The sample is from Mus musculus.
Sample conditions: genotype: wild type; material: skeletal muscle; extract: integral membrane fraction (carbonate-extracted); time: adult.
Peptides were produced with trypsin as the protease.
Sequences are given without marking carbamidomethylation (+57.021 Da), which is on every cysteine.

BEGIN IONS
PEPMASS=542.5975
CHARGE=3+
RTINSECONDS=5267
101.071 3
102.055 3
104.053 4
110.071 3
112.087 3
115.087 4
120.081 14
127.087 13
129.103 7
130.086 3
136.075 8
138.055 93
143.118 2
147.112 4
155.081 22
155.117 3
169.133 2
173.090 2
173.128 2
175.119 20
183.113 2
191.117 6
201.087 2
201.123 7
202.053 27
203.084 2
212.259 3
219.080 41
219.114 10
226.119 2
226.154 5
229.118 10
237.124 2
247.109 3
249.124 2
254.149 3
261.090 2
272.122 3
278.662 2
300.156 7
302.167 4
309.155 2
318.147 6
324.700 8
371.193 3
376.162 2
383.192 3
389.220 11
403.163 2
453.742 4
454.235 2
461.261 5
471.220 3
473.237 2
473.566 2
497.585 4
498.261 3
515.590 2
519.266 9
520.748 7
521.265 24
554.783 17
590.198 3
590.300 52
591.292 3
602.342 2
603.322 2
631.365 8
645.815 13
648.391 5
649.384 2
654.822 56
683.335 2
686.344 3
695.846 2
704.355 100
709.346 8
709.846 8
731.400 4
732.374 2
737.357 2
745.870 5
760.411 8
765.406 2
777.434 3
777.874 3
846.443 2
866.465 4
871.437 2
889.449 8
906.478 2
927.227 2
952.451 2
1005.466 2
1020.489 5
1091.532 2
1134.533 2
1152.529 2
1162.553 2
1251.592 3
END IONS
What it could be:
#1 AM[Oxidation]VEAAMEEGIFRR	99%
Modified residues: oxidation on M2; Chemical formula: C68H112N20O22S2; Monoisotopic mass: 1624.7701 Da; Mass error: +0.3 ppm; Share of listed intensity explained: 64%; Bond coverage: 10 of 13; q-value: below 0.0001; Protein: Voltage-dependent L-type calcium channel subunit alpha-1S (Cacna1s, Q02789); Residues: 1587-1600; Neutral mass: 1624.771 Da; Residues the ladder does not order: G10-R13
Marked peaks: y1 +R 175.119, y5 648.391, y5^2+ 324.700, y6 +E 777.434, y6^2+ 389.220, y7 +E 906.478, y7^2+ 453.742, y8^2+ +M 519.266, y9^2+ +A 554.783, y10^2+ +A 590.300, y11^2+ +E 654.822, y12^2+ +V 704.355, y13^2+ +M[Oxidation] 777.874, b2 +AM[Oxidation] 219.080, b3 +V 318.147, y3-17 461.261, y5-17 631.365, y6-17 760.411, y7-17 889.449, y8-17 1020.489, y9-17 1091.532, y11-18^2+ 645.815, y12-17^2+ 695.846, y13-64^2+ 745.870, b2-64 155.081, b3-64 254.149, b4-64 383.192, precursor-64^3+ 521.265, internal-EA-28 173.090, internal-EA 201.087, internal-VE-28 201.123, internal-AM 203.084, internal-M[Oxidation]V-28 219.114, internal-VE 229.118, internal-M[Oxidation]V 247.109, internal-ME 261.090, internal-EAA 272.122, internal-VEA 300.156, internal-VEAA 371.193, internal-EAAM 403.163, immonium E 102.055, immonium M 104.053, immonium R-17 112.087, immonium F 120.081